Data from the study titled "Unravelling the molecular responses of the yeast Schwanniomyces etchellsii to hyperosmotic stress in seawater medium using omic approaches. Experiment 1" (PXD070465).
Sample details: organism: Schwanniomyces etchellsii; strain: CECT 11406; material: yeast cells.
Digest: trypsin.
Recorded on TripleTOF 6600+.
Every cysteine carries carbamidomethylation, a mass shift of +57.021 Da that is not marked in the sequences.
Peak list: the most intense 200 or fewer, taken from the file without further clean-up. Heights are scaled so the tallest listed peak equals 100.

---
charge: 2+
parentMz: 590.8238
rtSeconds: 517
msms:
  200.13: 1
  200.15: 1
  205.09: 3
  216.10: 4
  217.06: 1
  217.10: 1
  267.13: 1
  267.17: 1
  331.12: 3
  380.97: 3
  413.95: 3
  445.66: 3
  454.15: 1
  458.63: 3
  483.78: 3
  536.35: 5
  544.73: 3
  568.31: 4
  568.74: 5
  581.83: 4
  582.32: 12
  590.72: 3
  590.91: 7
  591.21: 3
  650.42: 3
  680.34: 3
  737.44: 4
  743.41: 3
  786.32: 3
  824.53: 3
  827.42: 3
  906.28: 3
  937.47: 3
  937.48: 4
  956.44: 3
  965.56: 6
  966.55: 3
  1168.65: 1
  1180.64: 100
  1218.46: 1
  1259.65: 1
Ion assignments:
y(5): 650.42
y(6): 737.44
y(8): 965.56
b(2): 216.10
b(3): 331.12
b(8): 937.48
parent-H2O++: 581.83
parent-NH3++: 582.32
parent: 1180.64
Candidate: NTDLSHLRPK
Assignment confidence: firm
Mods: none
Molecular formula: C50H85N17O16
Monoisotopic mass: 1179.6360 Da
Precursor mass error: -2.5 ppm
Matched intensity: 63%
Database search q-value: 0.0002